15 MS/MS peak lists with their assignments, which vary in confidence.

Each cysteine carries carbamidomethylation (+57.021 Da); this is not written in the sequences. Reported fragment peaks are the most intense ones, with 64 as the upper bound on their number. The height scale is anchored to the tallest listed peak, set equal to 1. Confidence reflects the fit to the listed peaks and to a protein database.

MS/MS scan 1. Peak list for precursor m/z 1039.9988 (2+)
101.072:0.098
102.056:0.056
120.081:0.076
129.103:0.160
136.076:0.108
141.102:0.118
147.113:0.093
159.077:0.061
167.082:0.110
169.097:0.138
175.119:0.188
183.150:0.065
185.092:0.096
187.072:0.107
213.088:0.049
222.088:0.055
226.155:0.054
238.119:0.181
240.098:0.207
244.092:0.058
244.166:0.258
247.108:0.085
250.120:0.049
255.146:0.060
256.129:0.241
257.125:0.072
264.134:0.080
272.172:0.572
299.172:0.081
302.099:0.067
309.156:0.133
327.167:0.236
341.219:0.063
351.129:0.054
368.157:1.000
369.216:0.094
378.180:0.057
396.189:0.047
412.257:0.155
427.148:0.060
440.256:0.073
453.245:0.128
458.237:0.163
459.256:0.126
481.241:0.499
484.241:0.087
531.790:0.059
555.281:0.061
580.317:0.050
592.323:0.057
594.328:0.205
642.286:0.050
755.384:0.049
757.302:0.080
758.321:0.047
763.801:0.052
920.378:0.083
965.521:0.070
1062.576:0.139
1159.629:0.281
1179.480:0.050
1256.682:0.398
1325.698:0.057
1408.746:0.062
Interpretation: APSAIDTS(ph)PPPPIYAQFAR
Confidence in the match: 0.95
Intensity explained: 39%
Assigned peaks:
175.119: y1
592.323: y5
755.384: y6
965.521: y8
1062.576: y9
531.790: y9++
1159.629: y10
580.317: y10++
1256.682: y11
169.097: b2
256.129: b3
327.167: b4
440.256: b5
555.281: b6
920.378: b9
1325.698: y12-H3PO4
238.119: b3-H2O
309.156: b4-H2O
141.102: a2
299.172: a4
412.257: a5
369.216: int. PSAI
484.241: int. PSAID
101.072: Imm-Q
120.081: Imm-F
136.076: Imm-Y

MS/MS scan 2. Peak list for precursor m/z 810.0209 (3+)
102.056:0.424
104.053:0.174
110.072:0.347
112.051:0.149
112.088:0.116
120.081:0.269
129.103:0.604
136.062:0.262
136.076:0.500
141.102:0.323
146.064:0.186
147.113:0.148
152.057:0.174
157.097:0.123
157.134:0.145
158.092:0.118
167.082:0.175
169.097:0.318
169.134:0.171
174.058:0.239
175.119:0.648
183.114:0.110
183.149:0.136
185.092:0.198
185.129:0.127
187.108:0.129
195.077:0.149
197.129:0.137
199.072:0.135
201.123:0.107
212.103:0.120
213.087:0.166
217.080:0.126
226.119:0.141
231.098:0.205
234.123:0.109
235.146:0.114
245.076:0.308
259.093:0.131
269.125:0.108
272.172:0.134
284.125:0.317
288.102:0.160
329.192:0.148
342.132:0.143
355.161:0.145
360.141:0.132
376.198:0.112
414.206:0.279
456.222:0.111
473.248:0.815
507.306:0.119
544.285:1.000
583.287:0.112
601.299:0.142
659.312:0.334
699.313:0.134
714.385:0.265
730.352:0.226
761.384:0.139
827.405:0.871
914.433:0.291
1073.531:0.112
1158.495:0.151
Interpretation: YVS(ph)PTALTEEVDESPADAPGSGR
Confidence in the match: 0.75
Not ruled out: YVSPT(ph)ALTEEVDESPADAPGSGR (0.20)
Assigned peaks for the first candidate:
175.119: y1
376.198: y4
473.248: y5
544.285: y6
659.312: y7
730.352: y8
827.405: y9
414.206: y9++
914.433: y10
1158.495: y12
158.092: y1-NH3
456.222: y5-NH3
601.299: b6-H3PO4
714.385: b7-H3PO4
1073.531: b10-H3PO4
235.146: a2
141.102: int. PA-CO
157.097: int. SP-CO
157.134: int. AL-CO
167.082: int. SP-H2O
169.097: int. PA
185.092: int. SP
185.129: int. AL
199.072: int. ES-H2O
213.087: int. TE-H2O
217.080: int. ES
226.119: int. APG
231.098: int. TE
245.076: int. DE
259.093: int. EE
284.125: int. PAD
342.132: int. TEE-H2O
355.161: int. PADA
360.141: int. TEE
102.056: Imm-E
112.088: Imm-R-NH3
136.076: Imm-Y

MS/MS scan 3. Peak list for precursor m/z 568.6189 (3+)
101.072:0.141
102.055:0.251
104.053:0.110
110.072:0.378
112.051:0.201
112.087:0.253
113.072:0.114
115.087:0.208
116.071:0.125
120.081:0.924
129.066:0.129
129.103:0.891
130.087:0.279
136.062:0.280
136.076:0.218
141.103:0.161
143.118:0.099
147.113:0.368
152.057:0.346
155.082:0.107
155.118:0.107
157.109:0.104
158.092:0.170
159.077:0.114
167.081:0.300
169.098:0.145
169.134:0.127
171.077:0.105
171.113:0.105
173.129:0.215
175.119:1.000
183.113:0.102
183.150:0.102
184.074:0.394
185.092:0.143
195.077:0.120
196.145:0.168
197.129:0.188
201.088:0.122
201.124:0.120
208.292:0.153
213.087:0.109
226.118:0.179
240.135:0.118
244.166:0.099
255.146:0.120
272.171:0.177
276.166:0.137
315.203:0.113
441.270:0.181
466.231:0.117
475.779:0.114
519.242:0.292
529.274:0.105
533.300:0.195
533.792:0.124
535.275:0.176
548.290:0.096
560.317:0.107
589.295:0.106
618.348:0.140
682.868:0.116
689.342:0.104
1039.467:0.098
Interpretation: unknown

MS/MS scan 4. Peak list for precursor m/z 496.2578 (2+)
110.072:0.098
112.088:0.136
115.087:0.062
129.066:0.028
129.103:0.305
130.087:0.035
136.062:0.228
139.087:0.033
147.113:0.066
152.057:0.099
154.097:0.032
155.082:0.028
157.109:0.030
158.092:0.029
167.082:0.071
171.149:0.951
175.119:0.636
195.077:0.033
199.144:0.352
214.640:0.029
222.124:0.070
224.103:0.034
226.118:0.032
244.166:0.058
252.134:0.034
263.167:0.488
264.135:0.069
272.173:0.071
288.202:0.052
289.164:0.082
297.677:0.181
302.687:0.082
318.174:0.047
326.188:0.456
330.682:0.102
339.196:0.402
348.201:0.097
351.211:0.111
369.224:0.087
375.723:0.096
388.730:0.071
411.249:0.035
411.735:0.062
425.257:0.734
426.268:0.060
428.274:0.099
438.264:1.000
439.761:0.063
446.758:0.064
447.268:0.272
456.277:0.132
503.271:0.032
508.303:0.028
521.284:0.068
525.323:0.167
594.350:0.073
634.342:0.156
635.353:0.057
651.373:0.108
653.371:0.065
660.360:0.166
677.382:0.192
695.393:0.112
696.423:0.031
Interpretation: VVTS(ph)PPRR
Confidence in the match: 0.99
Intensity explained: 39%
Assigned peaks:
175.119: y1
428.274: y3
525.323: y4
263.167: y4++
199.144: b2
157.109: y1-H2O
158.092: y1-NH3
411.249: y3-NH3
508.303: y4-NH3
594.350: y5-H3PO4
297.677: y5-H3PO4++
695.393: y6-H3PO4
348.201: y6-H3PO4++
171.149: a2
447.268: p-H3PO4++
351.211: int. PPR
112.088: Imm-R-NH3

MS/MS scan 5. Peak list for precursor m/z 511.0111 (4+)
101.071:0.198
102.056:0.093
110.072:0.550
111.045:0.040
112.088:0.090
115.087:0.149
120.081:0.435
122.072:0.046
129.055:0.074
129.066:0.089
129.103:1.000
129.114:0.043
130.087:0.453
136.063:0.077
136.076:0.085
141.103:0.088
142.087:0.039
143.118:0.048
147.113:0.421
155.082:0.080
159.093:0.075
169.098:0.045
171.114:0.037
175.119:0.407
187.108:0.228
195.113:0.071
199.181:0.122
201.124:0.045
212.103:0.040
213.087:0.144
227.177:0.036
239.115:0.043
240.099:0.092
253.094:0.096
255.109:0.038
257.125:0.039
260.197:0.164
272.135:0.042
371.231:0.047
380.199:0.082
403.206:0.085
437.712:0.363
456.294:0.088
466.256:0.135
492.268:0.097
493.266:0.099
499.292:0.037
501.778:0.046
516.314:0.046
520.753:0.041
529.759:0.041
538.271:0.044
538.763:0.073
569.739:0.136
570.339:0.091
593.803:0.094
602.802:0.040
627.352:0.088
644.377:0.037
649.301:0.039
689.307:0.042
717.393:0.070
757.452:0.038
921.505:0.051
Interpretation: DRTFERS(ph)PSKLQQQIK
Confidence in the match: 0.95
Intensity explained: 51%
Assigned peaks:
147.113: y1
260.197: y2
516.314: y4
644.377: y5
757.452: y6
272.135: b2
649.301: b5
403.206: b6++
129.103: y1-H2O
130.087: y1-NH3
371.231: y3-NH3
499.292: y4-NH3
627.352: y5-NH3
255.109: b2-NH3
437.712: b7-H3PO4++
529.759: b9-H3PO4++
569.739: b9-H2O++
593.803: b10-H3PO4++
101.071: Imm-Q
102.056: Imm-E
112.088: Imm-R-NH3
120.081: Imm-F
129.114: Imm-R

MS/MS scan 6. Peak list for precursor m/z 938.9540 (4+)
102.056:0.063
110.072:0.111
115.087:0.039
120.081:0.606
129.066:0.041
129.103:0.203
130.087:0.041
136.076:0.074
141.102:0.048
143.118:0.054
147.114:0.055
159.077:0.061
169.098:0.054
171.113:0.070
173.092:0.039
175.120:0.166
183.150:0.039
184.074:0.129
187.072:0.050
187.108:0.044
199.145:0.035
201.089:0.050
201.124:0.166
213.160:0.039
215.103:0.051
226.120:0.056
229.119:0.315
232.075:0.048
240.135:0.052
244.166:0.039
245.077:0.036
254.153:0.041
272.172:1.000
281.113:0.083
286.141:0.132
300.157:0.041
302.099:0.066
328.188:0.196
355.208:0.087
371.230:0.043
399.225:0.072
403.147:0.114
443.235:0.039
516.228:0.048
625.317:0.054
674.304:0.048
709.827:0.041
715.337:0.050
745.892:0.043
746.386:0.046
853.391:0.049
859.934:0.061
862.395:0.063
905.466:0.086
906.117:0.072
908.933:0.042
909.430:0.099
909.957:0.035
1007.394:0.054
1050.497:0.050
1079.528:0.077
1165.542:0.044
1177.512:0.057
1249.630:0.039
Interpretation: no reliable match

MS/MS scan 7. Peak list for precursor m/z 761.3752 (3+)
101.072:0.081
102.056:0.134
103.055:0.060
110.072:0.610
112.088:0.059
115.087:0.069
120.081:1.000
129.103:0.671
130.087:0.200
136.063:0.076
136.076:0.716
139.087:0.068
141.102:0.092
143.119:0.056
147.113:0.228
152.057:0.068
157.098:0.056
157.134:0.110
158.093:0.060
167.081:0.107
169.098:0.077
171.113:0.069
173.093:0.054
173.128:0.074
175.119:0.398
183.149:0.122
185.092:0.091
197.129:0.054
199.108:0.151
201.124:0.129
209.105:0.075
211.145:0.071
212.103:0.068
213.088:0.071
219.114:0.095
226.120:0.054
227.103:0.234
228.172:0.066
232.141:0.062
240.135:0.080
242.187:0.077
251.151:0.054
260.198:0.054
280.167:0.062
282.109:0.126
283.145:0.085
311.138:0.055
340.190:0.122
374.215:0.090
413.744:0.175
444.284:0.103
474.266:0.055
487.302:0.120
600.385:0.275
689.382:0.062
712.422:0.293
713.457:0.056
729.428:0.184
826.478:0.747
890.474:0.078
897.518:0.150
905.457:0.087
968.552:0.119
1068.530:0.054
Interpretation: none found

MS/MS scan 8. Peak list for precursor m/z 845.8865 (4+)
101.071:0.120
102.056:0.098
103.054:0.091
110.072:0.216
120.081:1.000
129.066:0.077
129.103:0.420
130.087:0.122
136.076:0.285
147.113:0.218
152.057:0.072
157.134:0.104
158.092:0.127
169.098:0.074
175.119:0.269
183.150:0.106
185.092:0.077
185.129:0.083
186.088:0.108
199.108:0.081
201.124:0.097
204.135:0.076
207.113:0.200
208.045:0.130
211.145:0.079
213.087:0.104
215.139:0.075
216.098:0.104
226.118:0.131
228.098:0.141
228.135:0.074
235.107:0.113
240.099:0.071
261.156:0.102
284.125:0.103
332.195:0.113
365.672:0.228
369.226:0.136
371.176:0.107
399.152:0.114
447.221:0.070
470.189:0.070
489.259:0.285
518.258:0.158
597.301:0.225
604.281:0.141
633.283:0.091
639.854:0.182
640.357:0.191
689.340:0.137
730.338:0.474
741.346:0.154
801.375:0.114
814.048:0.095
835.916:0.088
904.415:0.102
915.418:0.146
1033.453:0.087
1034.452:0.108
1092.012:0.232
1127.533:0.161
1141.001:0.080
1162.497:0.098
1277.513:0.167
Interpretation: none found

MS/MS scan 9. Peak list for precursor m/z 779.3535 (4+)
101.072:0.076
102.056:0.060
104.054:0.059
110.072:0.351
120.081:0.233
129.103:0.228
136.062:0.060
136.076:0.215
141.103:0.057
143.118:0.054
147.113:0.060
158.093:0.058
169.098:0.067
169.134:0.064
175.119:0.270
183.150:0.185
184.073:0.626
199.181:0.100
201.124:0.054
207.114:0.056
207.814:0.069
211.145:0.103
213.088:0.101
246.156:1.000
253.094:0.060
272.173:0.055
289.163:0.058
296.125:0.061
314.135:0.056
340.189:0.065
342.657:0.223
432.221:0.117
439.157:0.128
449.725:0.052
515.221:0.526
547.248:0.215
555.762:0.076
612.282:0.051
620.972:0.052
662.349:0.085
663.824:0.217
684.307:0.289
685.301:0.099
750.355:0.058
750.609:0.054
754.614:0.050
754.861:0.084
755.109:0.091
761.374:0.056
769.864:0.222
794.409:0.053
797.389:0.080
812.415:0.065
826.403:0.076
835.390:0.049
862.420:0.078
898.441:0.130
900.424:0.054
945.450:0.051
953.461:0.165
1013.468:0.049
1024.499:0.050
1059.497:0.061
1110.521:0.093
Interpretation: NREDPLSGVSRDPDLAS(ph)NPDTIHDADAR isolated at M+1
Confidence in the match: 0.99
Intensity explained: 65%
Assigned peaks:
175.119: y1
246.156: y2
432.221: y4
547.248: y5
684.307: y6
342.657: y6++
797.389: y7
898.441: y8
449.725: y8++
1013.468: y9
1110.521: y10
555.762: y10++
515.221: b4
612.282: b5
663.824: b12++
769.864: b14++
826.403: b15++
158.093: y1-NH3
953.461: b18-H3PO4++
1059.497: b20-H3PO4++
754.614: p-H3PO4++++
183.150: int. PL-CO
201.124: int. LS
211.145: int. PL
213.088: int. DP
253.094: int. HD
296.125: int. PDT-H2O
314.135: int. PDT
439.157: int. HDAD
102.056: Imm-E
110.072: Imm-H
685.301: y6 isotope
754.861: p-H3PO4++++ isotope
755.109: p-H3PO4++++ 2nd isotope

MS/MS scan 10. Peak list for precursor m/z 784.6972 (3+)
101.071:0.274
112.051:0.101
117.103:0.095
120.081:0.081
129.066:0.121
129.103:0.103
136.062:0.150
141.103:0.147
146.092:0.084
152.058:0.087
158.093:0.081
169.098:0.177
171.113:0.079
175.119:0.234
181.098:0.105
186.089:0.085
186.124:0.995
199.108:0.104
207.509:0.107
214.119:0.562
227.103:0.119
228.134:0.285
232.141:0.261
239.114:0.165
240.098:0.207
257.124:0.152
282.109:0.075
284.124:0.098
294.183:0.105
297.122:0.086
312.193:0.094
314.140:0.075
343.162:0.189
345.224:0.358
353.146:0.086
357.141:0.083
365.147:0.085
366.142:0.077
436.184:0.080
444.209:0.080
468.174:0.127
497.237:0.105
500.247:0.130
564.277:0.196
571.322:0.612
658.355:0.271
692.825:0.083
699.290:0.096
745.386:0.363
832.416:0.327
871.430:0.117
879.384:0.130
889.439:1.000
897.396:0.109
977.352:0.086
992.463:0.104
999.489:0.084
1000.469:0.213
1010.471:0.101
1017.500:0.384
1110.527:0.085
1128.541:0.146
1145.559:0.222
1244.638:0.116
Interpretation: NVETAS(ph)DPTIVQQGSSSPELGR
Confidence in the match: 0.80
Not ruled out: NVETASDPT(ph)IVQQGSSSPELGR (0.10); NVET(ph)ASDPTIVQQGSSSPELGR (0.05)
Assigned peaks for the first candidate:
175.119: y1
232.141: y2
345.224: y3
571.322: y5
658.355: y6
745.386: y7
832.416: y8
889.439: y9
1017.500: y10
1145.559: y11
214.119: b2
343.162: b3
444.209: b4
158.093: y1-NH3
871.430: y9-H2O
999.489: y10-H2O
1000.469: y10-NH3
500.247: y10-H2O++
1128.541: y11-NH3
564.277: y11-H2O++
497.237: b5-H2O
699.290: b7-H3PO4
897.396: b9-H3PO4
186.124: a2
171.113: int. LG
181.098: int. PT-H2O
186.089: int. QG
199.108: int. PT
227.103: int. PE
228.134: int. VQ
257.124: int. QQ
294.183: int. PTI-H2O
312.193: int. PTI
314.140: int. DPT
101.071: Imm-Q

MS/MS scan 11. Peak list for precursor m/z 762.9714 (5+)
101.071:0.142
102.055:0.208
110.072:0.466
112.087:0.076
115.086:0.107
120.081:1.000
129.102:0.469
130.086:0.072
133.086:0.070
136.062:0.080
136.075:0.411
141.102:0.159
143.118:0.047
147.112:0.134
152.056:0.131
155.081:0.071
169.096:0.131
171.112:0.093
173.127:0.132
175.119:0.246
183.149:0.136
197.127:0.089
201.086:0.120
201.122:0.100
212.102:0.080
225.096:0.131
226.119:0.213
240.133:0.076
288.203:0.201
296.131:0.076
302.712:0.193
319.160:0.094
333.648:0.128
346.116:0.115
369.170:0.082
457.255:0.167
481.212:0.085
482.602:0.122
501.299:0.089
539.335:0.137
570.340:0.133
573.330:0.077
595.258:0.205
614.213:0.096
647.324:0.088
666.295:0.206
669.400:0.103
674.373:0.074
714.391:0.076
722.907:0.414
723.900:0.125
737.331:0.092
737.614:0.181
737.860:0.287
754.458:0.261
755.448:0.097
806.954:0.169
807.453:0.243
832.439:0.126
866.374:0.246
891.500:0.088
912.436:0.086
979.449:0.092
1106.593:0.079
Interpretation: unknown

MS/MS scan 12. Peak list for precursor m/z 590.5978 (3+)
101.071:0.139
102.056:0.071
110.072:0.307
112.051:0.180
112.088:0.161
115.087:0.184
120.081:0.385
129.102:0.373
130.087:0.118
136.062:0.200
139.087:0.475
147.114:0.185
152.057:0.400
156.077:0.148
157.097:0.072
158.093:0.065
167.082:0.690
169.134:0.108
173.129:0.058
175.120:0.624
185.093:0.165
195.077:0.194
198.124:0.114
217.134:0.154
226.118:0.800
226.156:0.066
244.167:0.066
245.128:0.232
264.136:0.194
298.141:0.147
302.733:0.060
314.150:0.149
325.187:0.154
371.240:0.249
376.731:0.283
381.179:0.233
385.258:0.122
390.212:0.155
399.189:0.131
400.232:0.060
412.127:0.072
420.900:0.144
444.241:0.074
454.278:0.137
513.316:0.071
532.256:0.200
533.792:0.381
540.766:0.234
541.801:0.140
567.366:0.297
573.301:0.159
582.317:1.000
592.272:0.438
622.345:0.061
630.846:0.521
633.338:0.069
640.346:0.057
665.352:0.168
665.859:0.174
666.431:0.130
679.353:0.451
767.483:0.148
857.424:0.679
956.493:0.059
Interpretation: FPS(ph)PPSSAS(ph)PNRPLR
Confidence in the match: 0.50
Not ruled out: FPS(ph)PPS(ph)SASPNRPLR (0.30); FPS(ph)PPSS(ph)ASPNRPLR (0.20)
Assigned peaks for the first candidate:
175.120: y1
385.258: y3
376.731: y6++
245.128: b2
412.127: b3
158.093: y1-NH3
533.792: y10-H3PO4++
582.317: y11-H3PO4++
630.846: y12-H3PO4++
314.150: b3-H3PO4
217.134: a2
112.088: Imm-R-NH3
120.081: Imm-F

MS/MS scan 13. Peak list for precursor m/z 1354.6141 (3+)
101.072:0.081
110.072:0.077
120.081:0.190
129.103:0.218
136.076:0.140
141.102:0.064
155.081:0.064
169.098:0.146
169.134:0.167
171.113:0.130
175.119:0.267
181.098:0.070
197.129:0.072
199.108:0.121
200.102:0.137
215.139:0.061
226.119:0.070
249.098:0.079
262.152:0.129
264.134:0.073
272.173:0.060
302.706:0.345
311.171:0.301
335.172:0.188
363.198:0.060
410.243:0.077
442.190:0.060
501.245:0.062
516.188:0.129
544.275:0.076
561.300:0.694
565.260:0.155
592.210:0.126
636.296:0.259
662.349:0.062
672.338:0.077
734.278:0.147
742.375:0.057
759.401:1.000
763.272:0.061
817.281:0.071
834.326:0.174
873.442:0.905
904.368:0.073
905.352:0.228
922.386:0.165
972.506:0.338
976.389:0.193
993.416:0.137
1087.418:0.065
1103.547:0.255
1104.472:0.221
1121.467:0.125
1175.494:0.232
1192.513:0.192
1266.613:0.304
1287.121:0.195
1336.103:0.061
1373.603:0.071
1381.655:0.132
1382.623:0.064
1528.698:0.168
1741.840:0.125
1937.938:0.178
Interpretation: no peptide assigned

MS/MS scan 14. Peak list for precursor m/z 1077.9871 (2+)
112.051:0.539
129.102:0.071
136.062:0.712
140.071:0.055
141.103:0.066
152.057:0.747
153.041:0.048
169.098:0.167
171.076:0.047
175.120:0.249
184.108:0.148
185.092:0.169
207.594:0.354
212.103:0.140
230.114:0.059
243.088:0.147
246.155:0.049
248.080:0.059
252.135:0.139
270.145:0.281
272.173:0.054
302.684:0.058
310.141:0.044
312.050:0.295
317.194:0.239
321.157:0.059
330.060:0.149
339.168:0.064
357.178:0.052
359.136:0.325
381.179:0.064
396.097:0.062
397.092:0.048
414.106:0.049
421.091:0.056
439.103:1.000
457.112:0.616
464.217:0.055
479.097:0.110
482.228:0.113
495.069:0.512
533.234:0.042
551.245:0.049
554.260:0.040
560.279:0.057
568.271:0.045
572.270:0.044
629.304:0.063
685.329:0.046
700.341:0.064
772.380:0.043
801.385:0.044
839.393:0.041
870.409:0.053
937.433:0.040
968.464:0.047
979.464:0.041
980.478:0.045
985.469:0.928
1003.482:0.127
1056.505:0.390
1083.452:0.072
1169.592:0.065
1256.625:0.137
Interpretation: QTPATSSQSLAPSTAS(ph)QDAAR
Confidence in the match: 0.70
Not ruled out: QTPATSSQSLAPS(ph)TASQDAAR (0.25)
Assigned peaks for the first candidate:
175.120: y1
246.155: y2
317.194: y3
560.279: y5
1083.452: y10
230.114: b2
801.385: b8
1169.592: b12
1256.625: b13
629.304: y6-H3PO4
700.341: y7-H3PO4
985.469: y10-H3PO4
533.234: y10-H2O++
1056.505: y11-H3PO4
212.103: b2-H2O
310.141: b3-NH3
381.179: b4-NH3
482.228: b5-NH3
568.271: b6-H2O
870.409: b9-H2O
252.135: int. TPA-H2O
270.145: int. TPA
357.178: int. PATS
572.270: int. PATSSQ

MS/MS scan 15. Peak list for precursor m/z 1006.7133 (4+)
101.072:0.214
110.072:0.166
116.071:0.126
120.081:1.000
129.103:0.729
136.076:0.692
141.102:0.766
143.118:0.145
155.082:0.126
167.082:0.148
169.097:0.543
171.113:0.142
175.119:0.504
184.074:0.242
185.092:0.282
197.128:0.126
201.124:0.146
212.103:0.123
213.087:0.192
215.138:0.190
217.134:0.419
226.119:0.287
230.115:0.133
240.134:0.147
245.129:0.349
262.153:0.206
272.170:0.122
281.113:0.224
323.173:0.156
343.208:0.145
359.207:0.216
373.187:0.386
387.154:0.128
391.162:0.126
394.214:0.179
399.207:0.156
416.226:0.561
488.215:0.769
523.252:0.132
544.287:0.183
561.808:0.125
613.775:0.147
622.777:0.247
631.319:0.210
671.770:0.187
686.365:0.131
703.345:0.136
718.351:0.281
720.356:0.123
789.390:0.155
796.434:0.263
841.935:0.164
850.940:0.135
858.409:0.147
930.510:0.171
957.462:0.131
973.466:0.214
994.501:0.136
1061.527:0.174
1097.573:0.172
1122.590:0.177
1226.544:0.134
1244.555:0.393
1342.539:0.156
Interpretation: not identified

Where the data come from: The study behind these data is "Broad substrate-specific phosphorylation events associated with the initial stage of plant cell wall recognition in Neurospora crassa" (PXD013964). Sample organism: Neurospora crassa. Run on Q Exactive.